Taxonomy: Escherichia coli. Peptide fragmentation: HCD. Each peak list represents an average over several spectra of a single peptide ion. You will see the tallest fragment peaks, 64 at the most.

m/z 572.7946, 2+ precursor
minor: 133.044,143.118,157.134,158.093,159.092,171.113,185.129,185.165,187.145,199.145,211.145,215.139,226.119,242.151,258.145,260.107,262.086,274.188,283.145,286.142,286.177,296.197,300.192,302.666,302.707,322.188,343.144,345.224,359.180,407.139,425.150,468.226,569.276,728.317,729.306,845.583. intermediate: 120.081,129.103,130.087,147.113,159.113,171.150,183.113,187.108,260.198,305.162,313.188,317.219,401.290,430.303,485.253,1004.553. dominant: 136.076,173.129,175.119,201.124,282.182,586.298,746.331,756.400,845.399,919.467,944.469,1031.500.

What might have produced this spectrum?
1) ISVVC[Carbamidomethyl]TYFR (confident)

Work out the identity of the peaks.
immonium F (120.081), immonium C(cam) (133.044), immonium Y (136.076), y1-NH3 (158.093), int. SV-CO (159.113), int. VV-CO (171.150), a2 (173.129), y1 (175.119), b2-H2O (183.113), int. SV (187.108), int. VV (199.145), b2 (201.124), int. VC[Carbamidomethyl] (260.107), int. C[Carbamidomethyl]T (262.086), b3-H2O (282.182), int. SVV (286.177), b3 (300.192), y2-NH3 (305.162), y2 (322.188), int. VVC[Carbamidomethyl] (359.180), int. C[Carbamidomethyl]TY-H2O (407.139), int. C[Carbamidomethyl]TY (425.150), y3-NH3 (468.226), y3 (485.253), y4-NH3 (569.276), y4 (586.298), y5-H2O (728.317), y5-NH3 (729.306), y5 (746.331), y6 (845.399), y7 (944.469), y8 (1031.500)